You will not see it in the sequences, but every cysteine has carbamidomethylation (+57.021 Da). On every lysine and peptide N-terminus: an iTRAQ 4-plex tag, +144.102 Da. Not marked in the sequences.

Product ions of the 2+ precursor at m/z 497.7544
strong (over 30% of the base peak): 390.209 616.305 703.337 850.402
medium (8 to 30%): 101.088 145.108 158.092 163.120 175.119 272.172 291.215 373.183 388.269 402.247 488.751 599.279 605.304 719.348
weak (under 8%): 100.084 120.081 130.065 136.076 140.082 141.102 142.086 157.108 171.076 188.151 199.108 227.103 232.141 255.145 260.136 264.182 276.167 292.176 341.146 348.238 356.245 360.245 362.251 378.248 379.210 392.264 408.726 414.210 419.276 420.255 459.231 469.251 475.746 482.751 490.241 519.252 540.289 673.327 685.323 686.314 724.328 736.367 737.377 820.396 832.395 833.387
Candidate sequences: {"FSPENTR": "99%"}
PTMs: only the fixed ones; Chemical formula: C40[13C]3H67N12[15N]O14; Calculated mass: 993.5001 Da; Error: -5.9 ppm; Explained intensity: 56%; Bond coverage: 6 of 6; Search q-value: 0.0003
Marked peaks: 120.08 Imm-F | 145.11 whole tag | 157.11 y1-H2O | 158.09 y1-NH3 | 175.12 y1 | 199.11 int PE-CO | 227.10 int PE | 264.18 a1 | 276.17 y2 | 292.18 b1 | 341.15 int PEN | 373.18 y3-NH3 | 379.21 b2 | 390.21 y3 | 488.75 prec-H2O^2+ | 519.25 y4 | 599.28 y5-NH3 | 605.30 b4 | 616.31 y5 | 685.32 y6-H2O | 686.31 y6-NH3 | 703.34 y6 | 719.35 b5 | 820.40 b6

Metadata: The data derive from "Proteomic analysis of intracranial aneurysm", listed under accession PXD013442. Organism: Homo sapiens. Experimental condition: material: brain vessel tissue; groups in itraq mix: control and three intracranial aneurysm subgroups (pooled). The enzyme used for digestion was trypsin. Measured on LTQ Orbitrap (HCD).